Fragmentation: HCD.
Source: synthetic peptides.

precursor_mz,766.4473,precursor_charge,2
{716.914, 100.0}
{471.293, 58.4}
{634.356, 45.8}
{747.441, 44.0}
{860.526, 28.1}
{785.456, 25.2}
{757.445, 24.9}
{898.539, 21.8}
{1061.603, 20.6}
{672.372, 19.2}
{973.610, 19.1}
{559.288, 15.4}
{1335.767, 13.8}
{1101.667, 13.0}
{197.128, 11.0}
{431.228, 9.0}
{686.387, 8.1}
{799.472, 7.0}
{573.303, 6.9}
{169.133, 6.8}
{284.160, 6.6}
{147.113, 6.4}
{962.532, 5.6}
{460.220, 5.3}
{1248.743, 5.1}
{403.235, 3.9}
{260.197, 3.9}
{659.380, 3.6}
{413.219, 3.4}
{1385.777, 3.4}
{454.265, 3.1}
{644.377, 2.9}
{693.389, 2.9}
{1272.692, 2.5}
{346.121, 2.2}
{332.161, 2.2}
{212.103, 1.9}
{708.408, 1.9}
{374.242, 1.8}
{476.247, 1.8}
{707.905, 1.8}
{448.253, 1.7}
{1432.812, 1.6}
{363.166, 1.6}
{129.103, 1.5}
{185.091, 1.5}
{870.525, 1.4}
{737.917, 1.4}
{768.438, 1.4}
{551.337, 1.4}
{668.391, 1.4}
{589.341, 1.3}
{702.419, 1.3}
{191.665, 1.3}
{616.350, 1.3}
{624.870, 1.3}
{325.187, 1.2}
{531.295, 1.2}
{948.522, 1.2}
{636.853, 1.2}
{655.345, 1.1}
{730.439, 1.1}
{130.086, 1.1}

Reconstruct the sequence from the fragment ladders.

Precursor at m/z 766.4473 and 2+, hence neutral mass 1530.880 Da.

y series read C-terminus first; origin at water plus a proton (19.018):
y1 147.113: +128.095 = K
y2 260.197: +113.084 = L/I
y3 374.242: +114.045 = N
y4 471.293: +97.051 = P
y5 634.356: +163.063 = Y
y6 747.441: +113.085 = L/I
y7 860.526: +113.085 = L/I
y8 973.610: +113.084 = L/I
y9 1101.667: +128.057 = Q
y10 1248.743: +147.076 = F
y11 1335.767: +87.024 = S
y12 1432.812: +97.045 = P
Gap between the last y ion and the whole peptide (MH+): 99.08 = V

b ladder (N-terminus first), start = proton (1.007):
b2 197.128: +196.121 = maybe P + V; order not shown
b3 284.160: +87.032 = S
b4 431.228: +147.068 = F
b5 559.288: +128.060 = Q
b6 672.372: +113.084 = L/I
b7 785.456: +113.084 = L/I
b8 898.539: +113.083 = L/I
b9 1061.603: +163.064 = Y
b11 1272.692: +211.089 = maybe N + P; order not shown
b12 1385.777: +113.085 = L/I
Step from the final b ion to the whole peptide (MH+ - H2O): 128.10 = K

So the match is VPSFQLILYPNLK, and its mass works out to 1530.881 Da. The steps do not tell L from I, so the letters chosen there are not shown by the ladders.

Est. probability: 99%
Peak identities: 147.113: y1, 260.197: y2, 374.242: y3, 471.293: y4, 634.356: y5, 747.441: y6, 860.526: y7, 973.610: y8, 1101.667: y9, 551.337: y9++, 1248.743: y10, 624.870: y10++, 1335.767: y11, 668.391: y11++, 1432.812: y12, 716.914: y12++, 197.128: b2, 284.160: b3, 431.228: b4, 559.288: b5, 672.372: b6, 785.456: b7, 898.539: b8, 1061.603: b9, 1272.692: b11, 1385.777: b12, 129.103: y1-H2O, 130.086: y1-NH3, 454.265: y4-NH3, 659.380: y11-H2O++, 707.905: y12-H2O++, 708.408: y12-NH3++, 413.219: b4-H2O, 655.345: b6-NH3, 169.133: a2, 403.235: a4, 531.295: a5, 644.377: a6, 757.445: precursor-H2O++, 185.091: int PS, 212.103: int PN, 325.187: int PNL, 332.161: int PSF, 363.166: int SFQ, 460.220: int PSFQ, 476.247: int SFQL, 573.303: int PSFQL, 686.387: int PSFQLI